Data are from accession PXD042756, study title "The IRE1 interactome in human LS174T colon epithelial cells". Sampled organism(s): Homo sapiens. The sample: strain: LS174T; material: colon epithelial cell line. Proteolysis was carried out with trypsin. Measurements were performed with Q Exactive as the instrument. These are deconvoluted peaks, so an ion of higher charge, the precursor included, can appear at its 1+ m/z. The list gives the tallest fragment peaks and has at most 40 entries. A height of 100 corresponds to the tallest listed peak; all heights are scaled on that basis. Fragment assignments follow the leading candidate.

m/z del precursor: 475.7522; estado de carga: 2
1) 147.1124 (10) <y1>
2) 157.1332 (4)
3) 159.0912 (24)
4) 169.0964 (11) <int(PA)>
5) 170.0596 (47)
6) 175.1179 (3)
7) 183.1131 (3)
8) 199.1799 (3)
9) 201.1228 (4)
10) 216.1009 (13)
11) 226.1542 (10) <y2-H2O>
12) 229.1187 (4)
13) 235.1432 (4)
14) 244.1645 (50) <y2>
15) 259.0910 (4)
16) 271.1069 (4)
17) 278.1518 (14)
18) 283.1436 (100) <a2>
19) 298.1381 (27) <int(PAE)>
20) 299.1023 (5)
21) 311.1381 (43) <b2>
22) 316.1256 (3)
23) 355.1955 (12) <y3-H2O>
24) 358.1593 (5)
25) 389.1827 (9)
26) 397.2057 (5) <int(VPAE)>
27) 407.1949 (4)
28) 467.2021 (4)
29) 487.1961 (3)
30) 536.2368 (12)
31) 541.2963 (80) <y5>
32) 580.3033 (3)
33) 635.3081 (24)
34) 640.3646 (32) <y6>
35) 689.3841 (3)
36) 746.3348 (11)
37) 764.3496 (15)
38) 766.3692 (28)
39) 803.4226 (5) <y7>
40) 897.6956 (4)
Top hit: FYVPAEPK (high, 99%)
Modified residues: none; Precursor error: -1.1 ppm; Intensity explained: 59%; Backbone bonds with an ion: 5 of 7; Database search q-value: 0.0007; Protein: Large ribosomal subunit protein uL30 (RPL7, P18124); Residues: 81-88; Taxon: Homo sapiens; Stretches of unproven order: P4-E6